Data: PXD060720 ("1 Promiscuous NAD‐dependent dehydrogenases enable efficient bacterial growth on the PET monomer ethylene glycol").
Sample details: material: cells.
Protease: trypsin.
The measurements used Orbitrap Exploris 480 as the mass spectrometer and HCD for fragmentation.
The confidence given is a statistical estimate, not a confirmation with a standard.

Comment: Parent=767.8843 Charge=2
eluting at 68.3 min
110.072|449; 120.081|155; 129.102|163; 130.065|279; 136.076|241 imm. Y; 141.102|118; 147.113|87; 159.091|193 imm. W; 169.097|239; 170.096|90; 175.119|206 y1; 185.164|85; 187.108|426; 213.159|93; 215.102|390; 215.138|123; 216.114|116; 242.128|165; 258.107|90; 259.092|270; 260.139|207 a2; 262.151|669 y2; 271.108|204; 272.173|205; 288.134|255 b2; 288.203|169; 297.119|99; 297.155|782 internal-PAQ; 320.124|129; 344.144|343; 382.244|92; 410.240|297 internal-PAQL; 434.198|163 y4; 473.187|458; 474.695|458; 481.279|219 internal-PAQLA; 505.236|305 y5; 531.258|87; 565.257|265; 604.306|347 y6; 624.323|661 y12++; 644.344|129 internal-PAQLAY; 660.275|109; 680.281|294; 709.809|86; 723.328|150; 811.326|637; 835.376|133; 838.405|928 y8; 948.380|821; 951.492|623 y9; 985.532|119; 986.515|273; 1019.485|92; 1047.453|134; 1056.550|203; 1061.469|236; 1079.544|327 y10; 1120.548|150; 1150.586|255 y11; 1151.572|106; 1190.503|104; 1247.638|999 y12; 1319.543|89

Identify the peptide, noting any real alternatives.
  WTPAQLAYVAGDSR | 99%

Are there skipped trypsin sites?
Count: 0.

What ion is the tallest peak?
The m/z 1247.638 peak is y12, meaning the last 12 residues (PAQLAYVAGDSR), charge 1+.

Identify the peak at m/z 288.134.
That's b2 at m/z 288.134, in other words the first 2 residues (WT), charge 1+.